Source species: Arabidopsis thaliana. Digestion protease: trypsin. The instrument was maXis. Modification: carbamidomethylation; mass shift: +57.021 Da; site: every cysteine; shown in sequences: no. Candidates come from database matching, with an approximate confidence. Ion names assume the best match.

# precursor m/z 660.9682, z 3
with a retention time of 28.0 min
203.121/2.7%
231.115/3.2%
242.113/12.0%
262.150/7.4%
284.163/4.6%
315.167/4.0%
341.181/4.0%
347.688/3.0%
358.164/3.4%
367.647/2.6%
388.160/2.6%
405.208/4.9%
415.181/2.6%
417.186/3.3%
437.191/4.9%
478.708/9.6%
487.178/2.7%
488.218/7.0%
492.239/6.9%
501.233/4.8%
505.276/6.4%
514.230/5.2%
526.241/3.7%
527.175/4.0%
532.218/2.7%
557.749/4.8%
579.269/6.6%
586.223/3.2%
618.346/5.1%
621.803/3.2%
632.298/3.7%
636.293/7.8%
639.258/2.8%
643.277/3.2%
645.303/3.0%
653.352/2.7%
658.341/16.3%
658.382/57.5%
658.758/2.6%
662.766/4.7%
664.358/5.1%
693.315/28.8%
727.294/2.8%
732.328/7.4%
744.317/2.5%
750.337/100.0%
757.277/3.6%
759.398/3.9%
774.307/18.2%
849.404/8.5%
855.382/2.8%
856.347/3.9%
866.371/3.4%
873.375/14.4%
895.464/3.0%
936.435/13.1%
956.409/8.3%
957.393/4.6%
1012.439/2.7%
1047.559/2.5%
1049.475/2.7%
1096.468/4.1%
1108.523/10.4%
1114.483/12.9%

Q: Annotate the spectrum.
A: 405.208 = y4, 492.239 = y5 +S, 579.269 = y6 +S, 636.293 = y7 +G, 693.315 = y8 +G, 750.337 = y9 +G, 849.404 = y10 +V, 936.435 = y11 +S, 1108.523 = y13 +TA, 231.115 = b2 +MV, 774.307 = b7, 873.375 = b8 +V, 732.328 = y9-H2O, 757.277 = b7-NH3, 856.347 = b8-NH3, 956.409 = b9-H2O, 957.393 = b9-NH3, 1114.483 = b11-H2O, 203.121 = a2, 315.167 = internal-ASVG, 487.178 = internal-ENNE

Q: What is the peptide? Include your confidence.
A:
1. MVGENNEVTASVGGGSSGNSK (prob. 0.99)

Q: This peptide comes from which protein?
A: Chaperone protein ClpC2, chloroplastic (CLPC2, Q9SXJ7), residues 254 to 274; number of other genes with the same peptide: 3.

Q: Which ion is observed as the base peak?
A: m/z 750.337 is identified as y9, representing the last 9 residues (GGGSSGNSK), charge 1+.